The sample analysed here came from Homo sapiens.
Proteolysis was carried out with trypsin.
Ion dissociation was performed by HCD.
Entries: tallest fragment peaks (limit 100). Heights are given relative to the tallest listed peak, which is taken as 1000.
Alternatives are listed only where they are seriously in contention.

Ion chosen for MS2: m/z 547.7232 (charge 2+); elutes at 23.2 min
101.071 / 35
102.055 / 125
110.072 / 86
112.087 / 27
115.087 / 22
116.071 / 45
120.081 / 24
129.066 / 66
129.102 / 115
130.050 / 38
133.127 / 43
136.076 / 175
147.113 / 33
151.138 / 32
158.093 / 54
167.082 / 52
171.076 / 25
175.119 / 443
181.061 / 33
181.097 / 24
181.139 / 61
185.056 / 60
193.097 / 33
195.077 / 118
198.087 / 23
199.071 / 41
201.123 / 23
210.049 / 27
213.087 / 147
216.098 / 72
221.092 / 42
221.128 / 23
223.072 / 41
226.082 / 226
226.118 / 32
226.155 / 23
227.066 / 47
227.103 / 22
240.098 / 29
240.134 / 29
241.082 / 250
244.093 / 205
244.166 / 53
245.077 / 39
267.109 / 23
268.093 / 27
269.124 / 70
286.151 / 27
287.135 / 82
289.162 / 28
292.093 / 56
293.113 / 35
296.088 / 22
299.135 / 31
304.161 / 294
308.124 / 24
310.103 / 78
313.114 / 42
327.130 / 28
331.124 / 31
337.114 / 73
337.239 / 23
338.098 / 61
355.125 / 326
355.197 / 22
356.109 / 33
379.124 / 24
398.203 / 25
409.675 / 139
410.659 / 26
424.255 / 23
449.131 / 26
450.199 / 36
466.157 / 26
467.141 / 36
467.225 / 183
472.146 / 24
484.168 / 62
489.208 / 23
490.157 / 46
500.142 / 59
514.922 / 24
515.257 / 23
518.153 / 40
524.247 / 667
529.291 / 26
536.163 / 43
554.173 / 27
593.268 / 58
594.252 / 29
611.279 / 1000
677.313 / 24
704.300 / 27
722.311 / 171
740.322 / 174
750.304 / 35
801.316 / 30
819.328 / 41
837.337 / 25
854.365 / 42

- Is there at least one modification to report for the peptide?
  Yes, it is modified: cyclisation to pyroglutamate on the N-terminus.

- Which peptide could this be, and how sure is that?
  #1 (pyro)-QENESGYER, near certain

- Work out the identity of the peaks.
  175.119: y1 +R, 304.161: y2 +E, 467.225: y3 +Y, 524.247: y4 +G, 611.279: y5 +S, 740.322: y6 +E, 854.365: y7 +N, 241.082: b2 +(pyro)-QE, 355.125: b3 +N, 484.168: b4 +E, 158.093: y1-17, 286.151: y2-18, 287.135: y2-17, 450.199: y3-17, 593.268: y5-18, 594.252: y5-17, 722.311: y6-18, 837.337: y7-17, 223.072: b2-18, 337.114: b3-18, 338.098: b3-17, 466.157: b4-18, 467.141: b4-17, 554.173: b5-17, 213.087: a2, 327.130: a3, 193.097: internal GY-28, 216.098: internal EN-28, 221.092: internal GY, 226.082: internal EN-18, 244.093: internal EN, 293.113: internal YE, 308.124: internal SGY, 313.114: internal NES-18, 331.124: internal NES, 101.071: immonium Q, 102.055: immonium E, 112.087: immonium R-17, 136.076: immonium Y